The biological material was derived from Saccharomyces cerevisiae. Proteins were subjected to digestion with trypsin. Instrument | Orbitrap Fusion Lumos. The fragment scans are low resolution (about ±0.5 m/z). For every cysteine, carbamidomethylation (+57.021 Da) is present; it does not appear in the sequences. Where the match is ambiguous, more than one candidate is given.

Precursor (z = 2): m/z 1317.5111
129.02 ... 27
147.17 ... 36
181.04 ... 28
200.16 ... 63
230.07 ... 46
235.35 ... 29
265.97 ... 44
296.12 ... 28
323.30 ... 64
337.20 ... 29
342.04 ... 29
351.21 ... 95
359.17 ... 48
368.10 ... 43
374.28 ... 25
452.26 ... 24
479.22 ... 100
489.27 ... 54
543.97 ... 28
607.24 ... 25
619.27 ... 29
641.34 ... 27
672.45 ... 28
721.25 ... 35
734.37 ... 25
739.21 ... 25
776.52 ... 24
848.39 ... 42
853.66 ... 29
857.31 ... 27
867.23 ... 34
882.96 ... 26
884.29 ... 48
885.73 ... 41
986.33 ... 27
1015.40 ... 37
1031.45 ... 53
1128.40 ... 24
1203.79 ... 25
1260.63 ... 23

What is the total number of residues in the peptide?
The peptide has 22 residues.

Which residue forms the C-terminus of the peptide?
K, that is, lysine.

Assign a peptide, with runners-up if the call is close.
AAAHQQNYFNDS[Phospho]DDEDDEDNIK
Posterior probability: 99%
Not ruled out: none

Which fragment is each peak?
y1-H2O 129.02
y1 147.17
b4 351.21
y3 374.28
b5 479.22
y4 489.27
b6 607.24
b7 721.25
y7 848.39
b8 884.29
b9 1031.45
b10-NH3 1128.40
b11 1260.63

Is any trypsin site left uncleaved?
No missed cleavages.